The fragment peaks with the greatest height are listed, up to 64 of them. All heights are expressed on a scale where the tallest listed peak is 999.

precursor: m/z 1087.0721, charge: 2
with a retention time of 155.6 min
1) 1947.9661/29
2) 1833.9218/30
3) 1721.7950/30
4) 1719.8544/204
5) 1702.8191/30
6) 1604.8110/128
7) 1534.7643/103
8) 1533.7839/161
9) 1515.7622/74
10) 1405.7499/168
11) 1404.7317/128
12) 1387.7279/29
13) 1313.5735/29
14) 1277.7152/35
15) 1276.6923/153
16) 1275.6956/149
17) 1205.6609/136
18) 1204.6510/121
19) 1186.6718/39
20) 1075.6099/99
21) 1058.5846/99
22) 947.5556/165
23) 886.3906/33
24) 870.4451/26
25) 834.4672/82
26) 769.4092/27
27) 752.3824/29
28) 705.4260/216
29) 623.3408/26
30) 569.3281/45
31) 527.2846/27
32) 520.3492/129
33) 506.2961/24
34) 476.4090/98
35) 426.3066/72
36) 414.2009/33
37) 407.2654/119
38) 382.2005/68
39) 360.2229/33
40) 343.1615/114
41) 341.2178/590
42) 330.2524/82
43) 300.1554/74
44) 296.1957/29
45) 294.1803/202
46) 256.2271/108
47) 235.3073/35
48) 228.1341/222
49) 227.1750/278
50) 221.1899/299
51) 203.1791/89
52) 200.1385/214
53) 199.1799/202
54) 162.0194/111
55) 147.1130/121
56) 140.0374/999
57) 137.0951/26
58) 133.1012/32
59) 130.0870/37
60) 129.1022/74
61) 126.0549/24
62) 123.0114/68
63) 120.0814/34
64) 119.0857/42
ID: LLNIDAEEAEQLEGQLLFK
Reliability: near certain, 99%
Not ruled out: none in contention
Modifications: none; Formula: C97H157N23O33; Theoretical neutral mass: 2172.1314 Da; Mass error: -0.8 ppm; Observed mass: 2172.130 Da
Annotated peaks: 147.1130 [y1]; 294.1803 [y2]; 407.2654 [y3]; 520.3492 [y4]; 705.4260 [y6]; 834.4672 [y7]; 947.5556 [y8]; 1075.6099 [y9]; 1204.6510 [y10]; 1275.6956 [y11]; 1404.7317 [y12]; 1533.7839 [y13]; 1604.8110 [y14]; 1719.8544 [y15]; 227.1750 [b2]; 341.2178 [b3]; 569.3281 [b5]; 769.4092 [b7]; 129.1022 [y1-H2O]; 130.0870 [y1-NH3]; 1058.5846 [y9-NH3]; 1515.7622 [y13-H2O]; 1702.8191 [y15-NH3]; 623.3408 [b6-NH3]; 752.3824 [b7-NH3]; 199.1799 [a2]; 200.1385 [int LN-CO]; 228.1341 [int LN]; 300.1554 [int IDA]; 343.1615 [int NID]; 414.2009 [int NIDA]; 120.0814 [immonium F]; 1205.6609 [y10 isotope]; 1276.6923 [y11 isotope]

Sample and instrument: The sample was prepared from Aedes aegypti aegypti. Sample conditions: material: eggshell from mature ovarian follicles; extract: 6 M guanidine hydrochloride extraction, gel band; time: 4 days after blood meal. Protease: trypsin. The instrument was Q Exactive Plus.